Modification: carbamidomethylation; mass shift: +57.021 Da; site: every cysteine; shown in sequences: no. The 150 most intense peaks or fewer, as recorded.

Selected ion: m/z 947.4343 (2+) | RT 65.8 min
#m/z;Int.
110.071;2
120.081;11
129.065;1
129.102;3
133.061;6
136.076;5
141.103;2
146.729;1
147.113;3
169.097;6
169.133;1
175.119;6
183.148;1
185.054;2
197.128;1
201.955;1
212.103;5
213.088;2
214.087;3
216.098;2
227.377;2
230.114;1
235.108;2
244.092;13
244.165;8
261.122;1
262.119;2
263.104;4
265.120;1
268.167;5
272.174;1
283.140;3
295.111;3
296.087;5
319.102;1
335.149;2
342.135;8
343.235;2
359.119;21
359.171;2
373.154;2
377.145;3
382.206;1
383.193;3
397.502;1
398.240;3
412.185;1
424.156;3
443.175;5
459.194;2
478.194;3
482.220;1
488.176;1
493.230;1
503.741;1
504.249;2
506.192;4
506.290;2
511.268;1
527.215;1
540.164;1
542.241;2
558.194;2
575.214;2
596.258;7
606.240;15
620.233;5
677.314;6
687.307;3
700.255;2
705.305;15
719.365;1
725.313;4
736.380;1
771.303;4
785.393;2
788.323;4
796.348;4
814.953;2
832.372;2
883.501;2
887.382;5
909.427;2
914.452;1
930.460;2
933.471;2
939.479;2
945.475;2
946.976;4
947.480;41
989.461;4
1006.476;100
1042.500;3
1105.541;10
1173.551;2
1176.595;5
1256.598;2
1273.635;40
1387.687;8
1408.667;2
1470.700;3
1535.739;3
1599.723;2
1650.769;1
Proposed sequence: DQDFNPAVPLAENFCR isolated at M+1 (probable)
Chemical formula: C82H121N23O27S; Bonds covered: 14 of 15; Neutral mass: 1892.854 Da (M+1 peak)
Peaks accounted for: y1+ +R 175.119, y2+ +C 335.149, y3+ +F 482.220, y4+ +N 596.258, y5+ +E 725.313, y6+ +A 796.348, y7+ +L 909.427, y8+ +P 1006.476, y8++ 503.741, y9+ +V 1105.541, y10+ +A 1176.595, y11+ +P 1273.635, y12+ +N 1387.687, b2+ +DQ 244.092, b3+ +D 359.119, b4+ +F 506.192, b5+ +N 620.233, b7+ +PA 788.323, b8+ +V 887.382, y8-NH3+ 989.461, y11-NH3+ 1256.598, b4-H2O+ 488.176, b6-NH3+ 700.255, b7-NH3+ 771.303, a2+ 216.098, a4+ 478.194, int PA-CO 141.103, int PA 169.097, int VP-CO 169.133, int VP 197.128, int NP 212.103, int DF-CO 235.108, int FN 262.119, int DF 263.104, int PAV 268.167, int NPA 283.140, int FNP 359.171, int DFN 377.145, int NPAV 382.206, imm(F) 120.081

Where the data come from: Biological source: Homo sapiens. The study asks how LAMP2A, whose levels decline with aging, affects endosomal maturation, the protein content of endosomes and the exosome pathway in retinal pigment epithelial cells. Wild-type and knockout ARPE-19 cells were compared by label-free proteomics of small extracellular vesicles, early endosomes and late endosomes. The sample: strain: ARPE-19; material: small extracellular vesicles. The enzyme used for digestion was trypsin. Instrument for these spectra: Q Exactive HF.